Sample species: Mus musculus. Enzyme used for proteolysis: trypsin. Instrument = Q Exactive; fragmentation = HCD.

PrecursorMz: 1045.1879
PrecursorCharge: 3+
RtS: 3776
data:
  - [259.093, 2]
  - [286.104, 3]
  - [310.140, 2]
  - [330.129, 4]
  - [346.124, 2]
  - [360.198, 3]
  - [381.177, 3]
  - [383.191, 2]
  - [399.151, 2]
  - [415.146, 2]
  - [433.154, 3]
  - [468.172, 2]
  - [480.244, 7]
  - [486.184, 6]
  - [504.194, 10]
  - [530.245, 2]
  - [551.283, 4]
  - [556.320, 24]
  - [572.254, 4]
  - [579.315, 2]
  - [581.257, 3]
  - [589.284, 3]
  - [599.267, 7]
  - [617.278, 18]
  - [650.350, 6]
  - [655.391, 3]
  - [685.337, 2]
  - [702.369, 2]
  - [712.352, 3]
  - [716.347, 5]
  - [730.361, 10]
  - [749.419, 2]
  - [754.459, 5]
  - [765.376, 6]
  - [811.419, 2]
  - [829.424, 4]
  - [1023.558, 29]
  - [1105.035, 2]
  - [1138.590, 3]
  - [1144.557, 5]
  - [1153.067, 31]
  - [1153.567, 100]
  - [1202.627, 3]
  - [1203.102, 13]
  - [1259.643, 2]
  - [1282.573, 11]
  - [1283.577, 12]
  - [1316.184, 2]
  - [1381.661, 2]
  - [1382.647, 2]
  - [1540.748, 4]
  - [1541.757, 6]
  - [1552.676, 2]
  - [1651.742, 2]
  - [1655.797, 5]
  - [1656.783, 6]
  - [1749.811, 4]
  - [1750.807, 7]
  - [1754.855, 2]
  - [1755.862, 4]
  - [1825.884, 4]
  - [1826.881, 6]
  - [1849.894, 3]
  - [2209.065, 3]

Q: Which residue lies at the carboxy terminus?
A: That is arginine (R).

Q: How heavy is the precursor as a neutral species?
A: 3132.542 Da, from (m/z − 1.00728) × 3.

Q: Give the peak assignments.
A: 360.198 -> y3 +GQR, 556.320 -> y5 +PV, 655.391 -> y6 +V, 754.459 -> y7 +V, 1023.558 -> y10 +PGD, 1138.590 -> y11 +D, 1540.748 -> y13 +C(cam)K(gg), 1655.797 -> y14 +D, 1754.855 -> y15 +V, 1825.884 -> y16 +A, 1153.067 -> y21++, 433.154 -> b4, 504.194 -> b5 +A, 617.278 -> b6 +L, 730.361 -> b7 +I, 829.424 -> b8 +V, 1144.557 -> y21-NH3++, 286.104 -> b3-H2O, 415.146 -> b4-H2O, 486.184 -> b5-H2O, 599.267 -> b6-H2O, 712.352 -> b7-H2O, 811.419 -> b8-H2O, 589.284 -> a6, 702.369 -> a7, 259.093 -> internal EE, 310.140 -> internal PPD, 330.129 -> internal EEA, 346.124 -> internal SEE, 381.177 -> internal PPDA, 383.191 -> internal PDAV, 480.244 -> internal PPDAV, 551.283 -> internal PPDAVA, 1541.757 -> y13 M+1, 1755.862 -> y15 M+1, 1826.881 -> y16 M+1

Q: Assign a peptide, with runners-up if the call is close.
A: SSEEALIVPPDAVAVDC(cam)K(gg)DPGDVVPVGQR (prob. 99%)

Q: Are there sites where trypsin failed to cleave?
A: Zero missed sites.

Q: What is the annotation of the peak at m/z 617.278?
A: m/z 617.278 is assigned as b6, that is, the first 6 residues (SSEEAL), charge 1+.